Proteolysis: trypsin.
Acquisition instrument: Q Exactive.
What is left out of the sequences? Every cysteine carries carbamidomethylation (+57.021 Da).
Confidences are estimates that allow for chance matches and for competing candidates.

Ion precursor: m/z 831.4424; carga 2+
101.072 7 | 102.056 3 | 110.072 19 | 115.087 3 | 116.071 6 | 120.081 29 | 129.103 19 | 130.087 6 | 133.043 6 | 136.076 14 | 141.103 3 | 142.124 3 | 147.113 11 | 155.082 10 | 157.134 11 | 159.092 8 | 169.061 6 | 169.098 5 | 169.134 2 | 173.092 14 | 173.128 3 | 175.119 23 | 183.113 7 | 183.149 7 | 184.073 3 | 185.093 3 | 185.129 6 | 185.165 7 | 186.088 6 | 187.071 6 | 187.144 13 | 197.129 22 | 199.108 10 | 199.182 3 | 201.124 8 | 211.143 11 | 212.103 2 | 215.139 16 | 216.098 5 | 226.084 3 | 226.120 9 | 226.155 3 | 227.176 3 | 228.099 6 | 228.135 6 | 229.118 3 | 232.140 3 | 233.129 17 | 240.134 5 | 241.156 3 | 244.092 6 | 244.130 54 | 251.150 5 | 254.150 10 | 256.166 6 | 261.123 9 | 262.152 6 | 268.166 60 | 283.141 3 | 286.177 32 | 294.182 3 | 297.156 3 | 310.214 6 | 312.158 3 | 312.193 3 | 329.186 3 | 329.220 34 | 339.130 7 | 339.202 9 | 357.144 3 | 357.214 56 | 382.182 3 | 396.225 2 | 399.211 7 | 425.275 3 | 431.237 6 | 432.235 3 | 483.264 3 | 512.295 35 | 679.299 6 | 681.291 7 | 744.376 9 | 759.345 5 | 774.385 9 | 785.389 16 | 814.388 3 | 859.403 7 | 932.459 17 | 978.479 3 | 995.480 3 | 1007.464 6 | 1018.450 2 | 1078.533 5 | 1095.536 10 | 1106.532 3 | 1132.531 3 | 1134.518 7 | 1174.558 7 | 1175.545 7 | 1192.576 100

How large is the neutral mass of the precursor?
1660.870 Da; that is (m/z − 1.00728) times 2.

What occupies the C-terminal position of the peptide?
R, arginine.

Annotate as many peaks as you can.
y1 175.119 | y2 262.152 | y3 399.211 | y4 512.295 | y7 785.389 | y8 932.459 | y10 1192.576 | b2 215.139 | b3 286.177 | b4 357.214 | b14^2+ 744.376 | y3-NH3 382.182 | y10-H2O 1174.558 | y10-NH3 1175.545 | b2-H2O 197.129 | b3-H2O 268.166 | b4-H2O 339.202 | a2 187.144 | a4 329.220 | internal TA-H2O 155.082 | internal AI-CO 157.134 | internal TA 173.092 | internal IP-CO 183.149 | internal AI 185.129 | internal DI-CO 201.124 | internal IP 211.143 | internal TAA-H2O 226.120 | internal DI 229.118 | internal PY-CO 233.129 | internal TAA 244.130 | internal IH 251.150 | internal AAI 256.166 | internal PY 261.123 | internal PYFGTD 681.291 | immonium H 110.072 | immonium F 120.081 | immonium Y 136.076

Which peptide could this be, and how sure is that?
* ITAAIPYFGTDIHSR: high, 90%

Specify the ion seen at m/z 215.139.
m/z: 215.139 | Ion: b2 | Description: the first 2 residues (IT), charge 1+

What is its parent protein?
Dienelactone hydrolase (NCU09600, Q7SC83), residues 147 to 161.